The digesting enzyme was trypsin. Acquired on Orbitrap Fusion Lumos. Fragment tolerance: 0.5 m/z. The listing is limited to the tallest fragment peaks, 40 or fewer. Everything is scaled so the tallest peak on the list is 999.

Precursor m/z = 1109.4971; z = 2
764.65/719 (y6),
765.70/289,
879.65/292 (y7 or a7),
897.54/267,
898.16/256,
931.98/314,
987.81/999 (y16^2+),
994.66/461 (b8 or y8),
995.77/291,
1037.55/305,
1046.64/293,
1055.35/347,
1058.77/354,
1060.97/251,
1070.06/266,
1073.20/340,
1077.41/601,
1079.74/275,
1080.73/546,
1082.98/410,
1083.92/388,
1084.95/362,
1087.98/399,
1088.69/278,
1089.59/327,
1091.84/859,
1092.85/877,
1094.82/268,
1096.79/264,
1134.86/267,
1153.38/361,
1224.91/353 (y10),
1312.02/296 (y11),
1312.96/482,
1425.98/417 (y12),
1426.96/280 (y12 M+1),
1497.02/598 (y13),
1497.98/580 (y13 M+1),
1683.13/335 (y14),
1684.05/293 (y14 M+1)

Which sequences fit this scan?
LMYQWANSDDDDSRLNFK
ID confidence: 0.99
Lower-ranked matches: none found

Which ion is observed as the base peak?
You are looking at y16^2+ at m/z 987.81, which corresponds to the last 16 residues (YQWANSDDDDSRLNFK), charge 2+.